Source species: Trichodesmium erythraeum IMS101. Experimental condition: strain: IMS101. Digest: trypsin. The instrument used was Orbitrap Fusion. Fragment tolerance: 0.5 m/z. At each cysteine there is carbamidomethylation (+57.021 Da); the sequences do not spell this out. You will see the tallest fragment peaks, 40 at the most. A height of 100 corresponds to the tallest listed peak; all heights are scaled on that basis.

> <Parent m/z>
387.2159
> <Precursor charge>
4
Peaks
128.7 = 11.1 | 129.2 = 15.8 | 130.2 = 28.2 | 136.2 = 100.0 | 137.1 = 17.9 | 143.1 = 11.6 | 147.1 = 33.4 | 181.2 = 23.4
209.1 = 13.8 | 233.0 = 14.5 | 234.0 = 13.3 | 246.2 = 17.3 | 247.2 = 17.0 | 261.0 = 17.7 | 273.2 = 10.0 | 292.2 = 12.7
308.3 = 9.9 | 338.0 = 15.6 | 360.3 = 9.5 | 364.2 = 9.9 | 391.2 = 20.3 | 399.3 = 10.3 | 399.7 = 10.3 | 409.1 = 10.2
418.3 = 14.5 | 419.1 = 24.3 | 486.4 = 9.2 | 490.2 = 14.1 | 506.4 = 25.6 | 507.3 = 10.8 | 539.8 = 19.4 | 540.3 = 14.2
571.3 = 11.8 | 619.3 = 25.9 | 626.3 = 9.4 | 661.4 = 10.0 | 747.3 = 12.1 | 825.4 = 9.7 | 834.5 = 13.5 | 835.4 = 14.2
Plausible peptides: {"LYQGIHAEKPYVK": "confident, 99%"}
Mods: none | Elemental formula: C73H112N18O19 | Monoisotopic mass: 1544.8351 Da | Intensity explained: 39% | Backbone bonds with an ion: 6 of 12 | Taxon: Trichodesmium erythraeum | Measured neutral mass: 1544.834 Da
Explained peaks: y1-H2O+ (129.2), imm(Y) (136.2), y1+ (147.1), y2+ (246.2), y3-H2O+ (391.2), y3+ or y7-H2O++ (409.1), y8++ (486.4), y4+ (506.4), y4+ 13C (507.3), y10++ (571.3), y7+ (834.5)